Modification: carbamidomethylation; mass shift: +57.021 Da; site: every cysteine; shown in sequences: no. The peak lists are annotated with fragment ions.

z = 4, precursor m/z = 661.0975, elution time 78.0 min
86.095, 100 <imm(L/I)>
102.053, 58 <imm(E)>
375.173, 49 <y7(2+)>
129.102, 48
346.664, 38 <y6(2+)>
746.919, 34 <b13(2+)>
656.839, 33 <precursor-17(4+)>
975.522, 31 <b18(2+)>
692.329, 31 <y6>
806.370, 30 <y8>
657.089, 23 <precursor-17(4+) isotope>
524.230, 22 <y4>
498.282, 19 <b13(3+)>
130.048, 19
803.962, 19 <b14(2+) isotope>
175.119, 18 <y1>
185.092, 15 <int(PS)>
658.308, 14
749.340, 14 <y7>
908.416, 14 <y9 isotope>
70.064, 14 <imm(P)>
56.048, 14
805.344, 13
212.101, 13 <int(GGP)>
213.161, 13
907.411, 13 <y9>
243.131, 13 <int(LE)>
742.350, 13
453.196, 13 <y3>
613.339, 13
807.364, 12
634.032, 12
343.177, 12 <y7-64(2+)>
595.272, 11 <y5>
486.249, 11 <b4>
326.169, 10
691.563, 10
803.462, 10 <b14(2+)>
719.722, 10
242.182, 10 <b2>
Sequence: IKEDPSLKPILEEIETGGPAAMM(+15.99)R
Reliability: 65%
Next best: IKEDPSLKPILEEIETGGPAAM(+15.99)MR (35%)
Too few site-determining ions to place the modification firmly.
Measured neutral mass: 2640.361 Da

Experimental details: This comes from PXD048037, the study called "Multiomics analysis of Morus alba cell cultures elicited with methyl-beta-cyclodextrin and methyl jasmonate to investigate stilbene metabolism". The sample originates from Morus alba. Experimental condition: material: suspension culture cells; extract: total protein, phenol extraction, tryptic digest. Proteins were proteolysed with trypsin. Mass spectrometer 6550 iFunnel Q-TOF LC/MS, fragmentation CID.